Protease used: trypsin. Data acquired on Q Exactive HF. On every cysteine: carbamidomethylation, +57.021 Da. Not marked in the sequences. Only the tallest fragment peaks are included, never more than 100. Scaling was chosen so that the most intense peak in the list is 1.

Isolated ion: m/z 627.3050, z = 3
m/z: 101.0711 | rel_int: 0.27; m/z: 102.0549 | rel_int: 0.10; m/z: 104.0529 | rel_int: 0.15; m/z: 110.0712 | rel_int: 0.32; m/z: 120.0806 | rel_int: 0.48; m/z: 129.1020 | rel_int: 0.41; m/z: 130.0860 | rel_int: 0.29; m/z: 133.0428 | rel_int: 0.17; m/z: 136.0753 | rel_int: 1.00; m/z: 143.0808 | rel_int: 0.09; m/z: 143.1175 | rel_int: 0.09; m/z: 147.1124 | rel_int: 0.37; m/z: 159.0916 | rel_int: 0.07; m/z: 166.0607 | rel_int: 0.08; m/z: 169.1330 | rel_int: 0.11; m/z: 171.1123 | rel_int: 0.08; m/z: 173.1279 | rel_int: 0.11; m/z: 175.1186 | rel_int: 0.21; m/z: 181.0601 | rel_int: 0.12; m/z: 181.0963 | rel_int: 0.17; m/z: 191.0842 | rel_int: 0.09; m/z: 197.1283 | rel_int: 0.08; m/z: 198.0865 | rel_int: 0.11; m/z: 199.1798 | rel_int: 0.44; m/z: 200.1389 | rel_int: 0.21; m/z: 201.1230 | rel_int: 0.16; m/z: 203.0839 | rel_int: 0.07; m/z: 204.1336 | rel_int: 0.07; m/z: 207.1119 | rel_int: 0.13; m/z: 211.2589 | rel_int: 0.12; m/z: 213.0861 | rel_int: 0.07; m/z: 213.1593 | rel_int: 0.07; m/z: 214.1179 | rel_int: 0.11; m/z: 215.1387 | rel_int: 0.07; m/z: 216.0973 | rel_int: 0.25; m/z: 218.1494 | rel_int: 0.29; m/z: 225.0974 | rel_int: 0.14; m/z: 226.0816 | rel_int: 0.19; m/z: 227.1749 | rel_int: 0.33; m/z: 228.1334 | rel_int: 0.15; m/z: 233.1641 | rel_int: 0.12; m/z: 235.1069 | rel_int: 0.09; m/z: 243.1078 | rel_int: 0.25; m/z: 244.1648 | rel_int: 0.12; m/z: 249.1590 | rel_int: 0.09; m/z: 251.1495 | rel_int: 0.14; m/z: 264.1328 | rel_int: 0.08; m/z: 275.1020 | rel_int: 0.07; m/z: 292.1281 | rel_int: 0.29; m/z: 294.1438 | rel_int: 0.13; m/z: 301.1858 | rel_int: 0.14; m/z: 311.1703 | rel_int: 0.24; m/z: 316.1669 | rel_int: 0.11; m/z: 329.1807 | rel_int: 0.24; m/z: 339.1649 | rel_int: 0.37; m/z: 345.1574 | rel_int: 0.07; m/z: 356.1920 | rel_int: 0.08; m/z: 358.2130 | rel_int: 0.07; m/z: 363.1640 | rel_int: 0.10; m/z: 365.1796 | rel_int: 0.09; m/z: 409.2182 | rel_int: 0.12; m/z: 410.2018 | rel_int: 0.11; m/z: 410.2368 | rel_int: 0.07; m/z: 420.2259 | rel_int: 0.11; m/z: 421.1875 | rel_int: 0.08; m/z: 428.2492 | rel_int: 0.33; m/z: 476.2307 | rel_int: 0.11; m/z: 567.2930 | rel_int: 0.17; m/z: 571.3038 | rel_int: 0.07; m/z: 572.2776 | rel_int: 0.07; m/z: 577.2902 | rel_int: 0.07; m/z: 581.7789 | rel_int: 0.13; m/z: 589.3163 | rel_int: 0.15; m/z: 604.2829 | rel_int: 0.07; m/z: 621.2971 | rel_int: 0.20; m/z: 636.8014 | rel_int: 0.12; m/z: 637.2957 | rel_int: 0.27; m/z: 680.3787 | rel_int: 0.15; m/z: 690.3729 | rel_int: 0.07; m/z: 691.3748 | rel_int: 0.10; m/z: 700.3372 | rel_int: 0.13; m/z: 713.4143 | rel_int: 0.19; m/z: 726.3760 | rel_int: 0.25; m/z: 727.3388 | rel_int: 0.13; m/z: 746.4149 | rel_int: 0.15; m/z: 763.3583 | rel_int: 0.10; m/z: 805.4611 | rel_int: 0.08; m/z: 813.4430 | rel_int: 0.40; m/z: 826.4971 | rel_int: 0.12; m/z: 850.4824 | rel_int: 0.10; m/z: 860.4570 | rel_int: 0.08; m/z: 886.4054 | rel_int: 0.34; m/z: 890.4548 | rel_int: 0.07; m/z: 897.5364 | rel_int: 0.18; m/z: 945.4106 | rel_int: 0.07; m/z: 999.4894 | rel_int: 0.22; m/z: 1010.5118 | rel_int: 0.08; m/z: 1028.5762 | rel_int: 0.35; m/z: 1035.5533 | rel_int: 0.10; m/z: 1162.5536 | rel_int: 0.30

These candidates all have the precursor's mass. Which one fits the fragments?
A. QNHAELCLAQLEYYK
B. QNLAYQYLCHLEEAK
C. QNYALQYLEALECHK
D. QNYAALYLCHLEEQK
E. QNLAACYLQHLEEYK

Option B.

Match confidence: 0.99
Assignments: 147.1124: y1, 218.1494: y2, 476.2307: y4, 589.3163: y5, 726.3760: y6, 886.4054: y7, 999.4894: y8, 1162.5536: y9, 581.7789: y9++, 727.3388: y11++, 243.1078: b2, 356.1920: b3, 129.1020: y1-H2O, 130.0860: y1-NH3, 200.1389: y2-H2O, 201.1230: y2-NH3, 329.1807: y3-H2O, 571.3038: y5-H2O, 636.8014: y10-H2O++, 225.0974: b2-H2O, 226.0816: b2-NH3, 339.1649: b3-NH3, 409.2182: b4-H2O, 410.2018: b4-NH3, 572.2776: b5-H2O, 700.3372: b6-H2O, 637.2957: b10-H2O++, 101.0711: a1, 621.2971: prec-H2O+++, 207.1119: int. AY-CO, 228.1334: int. NL, 235.1069: int. AY, 251.1495: int. HL, 264.1328: int. YQ-CO, 292.1281: int. YQ, 363.1640: int. AYQ, 102.0549: immonium E, 110.0712: immonium H, 133.0428: immonium C(cam), 136.0753: immonium Y